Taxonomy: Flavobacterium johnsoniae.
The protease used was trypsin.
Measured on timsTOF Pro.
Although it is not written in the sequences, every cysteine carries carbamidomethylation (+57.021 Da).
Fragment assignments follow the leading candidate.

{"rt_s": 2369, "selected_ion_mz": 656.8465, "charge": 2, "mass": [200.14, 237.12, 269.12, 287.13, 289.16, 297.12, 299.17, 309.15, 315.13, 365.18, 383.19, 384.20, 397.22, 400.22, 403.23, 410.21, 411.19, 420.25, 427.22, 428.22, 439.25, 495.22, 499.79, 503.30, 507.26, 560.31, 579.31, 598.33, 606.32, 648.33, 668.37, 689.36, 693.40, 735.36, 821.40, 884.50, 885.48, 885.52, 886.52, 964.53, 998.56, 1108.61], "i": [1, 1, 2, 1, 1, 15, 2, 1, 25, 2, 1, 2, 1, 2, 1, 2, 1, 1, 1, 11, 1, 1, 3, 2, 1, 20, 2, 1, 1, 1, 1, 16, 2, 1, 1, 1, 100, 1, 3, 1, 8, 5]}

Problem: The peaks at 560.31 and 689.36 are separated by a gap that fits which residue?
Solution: The step is 129.05; glutamate (E) has residue mass 129.04 and matches it.

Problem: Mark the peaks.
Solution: 885.48 = y8; 315.13 = b3; 560.31 = y5; 689.36 = y6; 297.12 = b3-H2O; 428.22 = b4; 998.56 = y9; 1108.61 = y10-H2O; 499.79 = y9^2; 400.22 = a4; 503.30 = y4; 410.21 = b4-H2O; 507.26 = b5-H2O; 648.33 = prec-NH3^2; 287.13 = a3; 411.19 = b4-NH3; 606.32 = b6-H2O

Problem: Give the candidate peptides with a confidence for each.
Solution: EGQLPVEGTINR (99%)

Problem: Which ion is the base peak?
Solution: Ion: y8. m/z: 885.48. Corresponds to the last 8 residues (PVEGTINR), charge 1+.

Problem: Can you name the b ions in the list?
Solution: b3 and b4.

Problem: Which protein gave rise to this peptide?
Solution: Quinol:cytochrome c oxidoreductase monoheme cytochrome subunit (SAMN05444388_101277, A0A1M6RCA4), residues 54 to 65 (shared; other genes: 1).